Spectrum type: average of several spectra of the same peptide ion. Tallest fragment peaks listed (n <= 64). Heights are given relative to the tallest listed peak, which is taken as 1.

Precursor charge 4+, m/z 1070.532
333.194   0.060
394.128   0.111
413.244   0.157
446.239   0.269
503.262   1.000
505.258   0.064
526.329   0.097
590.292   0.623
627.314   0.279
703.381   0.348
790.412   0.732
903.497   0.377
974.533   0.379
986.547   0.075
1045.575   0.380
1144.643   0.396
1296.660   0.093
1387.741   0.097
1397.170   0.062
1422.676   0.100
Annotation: 446.239 y4+ | 503.262 y5+ | 590.292 y6+ | 703.381 y7+ | 790.412 y8+ | 903.497 y9+ | 974.533 y10+ | 1045.575 y11+ | 1144.643 y12+ | 1397.170 b25++ | 1296.660 y26-H2O++ | 394.128 internal-YDD
Matches:
#1 ELGYTVDKEEHVVGLN(deam)C(cam)IASAIYDDVGSVVAAISISGPSSR, probability 0.90
Molecular formula: C185H296N48O66S
Theoretical neutral mass: 4278.1002 Da
Share of listed intensity explained: 84%
Protein match: HTH-type transcriptional repressor AllR (allR, P0ACN4)
Residues: 201-241
Organism: Escherichia coli

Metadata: The sample derives from Escherichia coli. Peptides were fragmented with HCD.